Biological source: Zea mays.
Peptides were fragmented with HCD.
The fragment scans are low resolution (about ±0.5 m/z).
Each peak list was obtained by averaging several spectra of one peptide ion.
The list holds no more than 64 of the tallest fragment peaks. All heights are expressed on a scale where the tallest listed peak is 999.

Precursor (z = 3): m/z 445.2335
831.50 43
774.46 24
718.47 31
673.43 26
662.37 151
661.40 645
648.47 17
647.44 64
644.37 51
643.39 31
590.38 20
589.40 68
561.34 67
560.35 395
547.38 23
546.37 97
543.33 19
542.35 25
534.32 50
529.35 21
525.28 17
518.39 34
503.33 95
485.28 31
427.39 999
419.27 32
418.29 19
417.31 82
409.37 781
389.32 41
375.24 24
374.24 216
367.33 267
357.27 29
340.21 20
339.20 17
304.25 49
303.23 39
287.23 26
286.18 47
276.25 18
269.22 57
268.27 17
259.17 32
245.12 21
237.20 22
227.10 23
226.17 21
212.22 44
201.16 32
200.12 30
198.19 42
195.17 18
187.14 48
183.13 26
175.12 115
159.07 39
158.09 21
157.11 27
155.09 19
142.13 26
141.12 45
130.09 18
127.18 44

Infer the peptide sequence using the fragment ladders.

The precursor ion at m/z 445.2335 carries charge 3+, so its neutral mass is 1332.679 Da.

With water plus a proton (19.018) as the starting point, the y ladder from the C-terminus reads:
y1 175.12: +156.10 = R
y2 303.23: +128.11 = K/Q
y3 374.24: +71.01 = A
y4 503.33: +129.09 = E
y5 560.35: +57.02 = G
y6 673.43: +113.08 = L/I
From the final y ion to the full peptide (MH+): 660.26 = a stretch that the mass alone does not identify

b ions: N-terminus first, starting mass one proton (1.007):
b2 304.25: +303.24 = a gap, perhaps F + R, or M(+15.99) + R
b3 417.31: +113.06 = L/I
b4 546.37: +129.06 = E
b5 661.40: +115.03 = D
b6 774.46: +113.06 = L/I
b7 831.50: +57.04 = G

Reading, N- to C-terminus: (303.24 Da)LEDLGEA(K/Q)R (unresolved stretches are given as masses). L is written for L/I.

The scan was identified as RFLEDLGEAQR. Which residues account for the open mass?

RF accounts for the 303.24 gap (calc. 303.170).
The whole peptide comes to 1332.679 Da, against 1332.679 measured.

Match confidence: secure, 99%
Peak annotations: 661.40 (b5), 560.35 (y5), 374.24 (y3), 662.37 (b5 M+1), 175.12 (y1), 546.37 (b4), 503.33 (y4), 417.31 (b3), 589.40 (y10^2), 561.34 (y5 M+1), 304.25 (b2), 831.50 (b7), 389.32 (a3), 303.23 (y2), 643.39 (b5-H2O), 485.28 (y4-H2O), 357.27 (y3-NH3), 673.43 (y6), 542.35 (y5-H2O), 774.46 (b6), 375.24 (y3 M+1), 547.38 (b4 M+1), 529.35 (b4-NH3), 418.29 (b3 M+1)